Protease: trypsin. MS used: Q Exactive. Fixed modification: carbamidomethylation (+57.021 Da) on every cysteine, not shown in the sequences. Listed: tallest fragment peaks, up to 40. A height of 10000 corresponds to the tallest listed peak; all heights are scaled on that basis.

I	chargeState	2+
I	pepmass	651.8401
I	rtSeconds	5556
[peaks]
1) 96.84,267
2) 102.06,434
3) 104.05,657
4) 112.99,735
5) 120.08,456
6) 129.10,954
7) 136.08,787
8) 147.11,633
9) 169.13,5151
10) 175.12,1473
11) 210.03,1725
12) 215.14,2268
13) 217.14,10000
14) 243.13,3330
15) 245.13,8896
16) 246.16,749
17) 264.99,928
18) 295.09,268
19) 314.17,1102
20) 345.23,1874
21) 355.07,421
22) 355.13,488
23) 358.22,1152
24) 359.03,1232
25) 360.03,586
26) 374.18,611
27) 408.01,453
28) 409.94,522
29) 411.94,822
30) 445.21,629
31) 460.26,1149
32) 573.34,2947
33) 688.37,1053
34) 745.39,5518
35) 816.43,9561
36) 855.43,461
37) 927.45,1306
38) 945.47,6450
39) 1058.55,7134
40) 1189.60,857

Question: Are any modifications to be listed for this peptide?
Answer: The answer is no.

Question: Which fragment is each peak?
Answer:
- 175.12: y1
- 246.16: y2
- 345.23: y3
- 460.26: y4
- 573.34: y5
- 688.37: y6
- 745.39: y7
- 816.43: y8
- 945.47: y9
- 1058.55: y10
- 1189.60: y11
- 245.13: b2
- 358.22: b3
- 927.45: y9-H2O
- 217.14: a2
- 215.14: internal-LE-CO
- 243.13: internal-LE
- 314.17: internal-LEA
- 374.18: internal-MLE
- 445.21: internal-MLEA
- 102.06: imm. E
- 104.05: imm. M

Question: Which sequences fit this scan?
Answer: LMLEAGDIDVAR (confidence 99%)

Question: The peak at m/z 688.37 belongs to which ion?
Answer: The ion y6 accounts for m/z 688.37: the last 6 residues (DIDVAR), charge 1+.

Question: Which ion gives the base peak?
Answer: The ion a2 accounts for m/z 217.14: the first 2 residues (LM), charge 1+, minus CO.

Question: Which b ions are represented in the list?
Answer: b2 and b3.

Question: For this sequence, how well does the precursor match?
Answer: The calculated m/z comes out at 651.8397, for an error of +0.5 ppm.